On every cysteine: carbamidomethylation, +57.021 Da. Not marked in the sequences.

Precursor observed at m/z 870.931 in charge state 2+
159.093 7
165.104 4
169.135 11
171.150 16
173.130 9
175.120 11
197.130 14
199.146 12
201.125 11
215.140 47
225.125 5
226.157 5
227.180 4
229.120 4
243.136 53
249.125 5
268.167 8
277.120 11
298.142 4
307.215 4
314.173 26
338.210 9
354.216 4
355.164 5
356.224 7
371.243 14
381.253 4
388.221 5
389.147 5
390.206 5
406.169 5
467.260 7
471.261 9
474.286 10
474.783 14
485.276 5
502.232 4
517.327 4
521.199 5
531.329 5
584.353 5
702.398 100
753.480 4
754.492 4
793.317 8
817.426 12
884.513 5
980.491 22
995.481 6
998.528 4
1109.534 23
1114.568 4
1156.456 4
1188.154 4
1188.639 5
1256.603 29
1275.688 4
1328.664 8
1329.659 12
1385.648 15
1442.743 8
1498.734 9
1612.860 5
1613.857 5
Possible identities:
1. EILEFEYDPSFPVR	firm, 99%
Chemical formula: C82H117N17O25 | Share of listed intensity explained: 58% | Backbone bonds with an ion: 9 of 13
Peak labels: 169.14 PV-CO internal; 175.12 y_1; 197.13 PV internal; 215.14 a_2; 225.13 b_2-H2O; 243.14 b_2; 249.13 EF-CO internal; 277.12 EF internal; 338.21 b_3-H2O; 354.22 y_3-NH3; 356.22 b_3; 371.24 y_3; 390.21 LEF internal; 702.40 y_6; 817.43 y_7; 980.49 y_8; 1109.53 y_9; 1256.60 y_10; 1385.65 y_11; 1498.73 y_12

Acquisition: Derived from Bombyx mori. Sample details: material: whole animal; time: egg, freshly laid (white); stage: egg. Peptides were produced with trypsin as the protease. Run on Orbitrap Exploris 480, fragmented with HCD.